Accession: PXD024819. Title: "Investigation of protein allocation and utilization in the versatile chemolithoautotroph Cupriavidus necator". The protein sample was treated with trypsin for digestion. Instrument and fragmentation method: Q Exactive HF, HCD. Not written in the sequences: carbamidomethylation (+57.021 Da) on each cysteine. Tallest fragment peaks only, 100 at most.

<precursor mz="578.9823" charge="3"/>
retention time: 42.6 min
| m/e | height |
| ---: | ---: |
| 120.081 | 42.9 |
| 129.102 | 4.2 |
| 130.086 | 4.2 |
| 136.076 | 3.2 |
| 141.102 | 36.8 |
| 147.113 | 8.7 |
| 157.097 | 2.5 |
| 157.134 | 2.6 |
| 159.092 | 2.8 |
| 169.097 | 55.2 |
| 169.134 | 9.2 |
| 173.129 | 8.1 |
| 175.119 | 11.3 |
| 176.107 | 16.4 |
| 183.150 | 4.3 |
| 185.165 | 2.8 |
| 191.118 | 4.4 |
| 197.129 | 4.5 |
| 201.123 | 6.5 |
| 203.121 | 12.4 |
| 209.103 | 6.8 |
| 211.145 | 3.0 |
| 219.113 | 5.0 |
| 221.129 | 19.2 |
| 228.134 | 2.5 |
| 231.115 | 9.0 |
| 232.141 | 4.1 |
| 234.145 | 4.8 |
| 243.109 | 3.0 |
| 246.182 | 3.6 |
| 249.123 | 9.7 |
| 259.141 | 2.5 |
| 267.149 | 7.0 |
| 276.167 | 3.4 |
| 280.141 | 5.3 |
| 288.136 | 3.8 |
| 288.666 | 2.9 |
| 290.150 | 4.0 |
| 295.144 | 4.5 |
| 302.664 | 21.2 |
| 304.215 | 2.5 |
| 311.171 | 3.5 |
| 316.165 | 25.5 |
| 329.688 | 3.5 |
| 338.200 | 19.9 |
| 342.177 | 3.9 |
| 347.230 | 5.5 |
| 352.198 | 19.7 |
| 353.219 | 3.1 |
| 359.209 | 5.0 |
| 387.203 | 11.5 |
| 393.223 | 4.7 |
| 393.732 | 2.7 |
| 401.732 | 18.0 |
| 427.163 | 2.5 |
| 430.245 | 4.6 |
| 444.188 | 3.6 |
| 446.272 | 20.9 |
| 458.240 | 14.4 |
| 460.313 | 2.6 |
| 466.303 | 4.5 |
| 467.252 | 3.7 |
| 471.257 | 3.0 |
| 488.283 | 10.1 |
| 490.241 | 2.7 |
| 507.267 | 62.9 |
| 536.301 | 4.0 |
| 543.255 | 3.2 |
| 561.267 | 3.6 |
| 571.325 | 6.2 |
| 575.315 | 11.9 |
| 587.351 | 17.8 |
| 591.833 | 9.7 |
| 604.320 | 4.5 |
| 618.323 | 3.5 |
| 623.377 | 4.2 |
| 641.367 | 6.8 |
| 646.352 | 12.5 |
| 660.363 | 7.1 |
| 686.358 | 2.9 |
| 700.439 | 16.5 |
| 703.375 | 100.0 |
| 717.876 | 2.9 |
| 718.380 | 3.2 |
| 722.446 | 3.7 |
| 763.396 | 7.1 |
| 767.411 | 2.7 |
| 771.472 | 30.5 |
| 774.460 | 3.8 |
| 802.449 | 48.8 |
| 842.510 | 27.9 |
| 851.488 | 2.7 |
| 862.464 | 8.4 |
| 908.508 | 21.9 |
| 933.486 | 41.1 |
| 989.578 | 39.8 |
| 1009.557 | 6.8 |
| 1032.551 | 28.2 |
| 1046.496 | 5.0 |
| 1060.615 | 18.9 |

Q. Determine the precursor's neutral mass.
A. 1733.925 Da, where the mass equals 3 times (m/z − 1.00728).

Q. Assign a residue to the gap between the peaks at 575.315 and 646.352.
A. The peaks are 71.037 apart, matching alanine (A) with residue mass 71.037.

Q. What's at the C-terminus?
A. Arginine [R].

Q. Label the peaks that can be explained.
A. b5 (507.267), b8 (802.449), b6^2 (302.664), y4 (446.272), b7^2 (352.198), b8^2 (401.732), y6 (646.352), y5 (575.315), internal VMVG (387.203), y1 (175.119), b2 (209.103), b3 (280.141), b4 (393.223), b6 (604.320), internal MVG (288.136), a8 (774.460), b9^2 (467.252), internal NPV (311.171), y2 (276.167), b7-NH3 (686.358), b5-NH3 (490.241), y2-NH3 (259.141), internal VGA (228.134)

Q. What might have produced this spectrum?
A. AHALNPVVMVGAEGLTR
Est. probability: 0.99
Could also be: none

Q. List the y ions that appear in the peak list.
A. y1, y2, y4, y5 and y6.

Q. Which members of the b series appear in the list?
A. b2, b3, b4, b5, b6, b7, b8 and b9.

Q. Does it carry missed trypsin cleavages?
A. None.

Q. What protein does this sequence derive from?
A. Predicted RNA-binding protein containing KH domain (H16_A2449, Q0K8Y3), residues 18 to 34.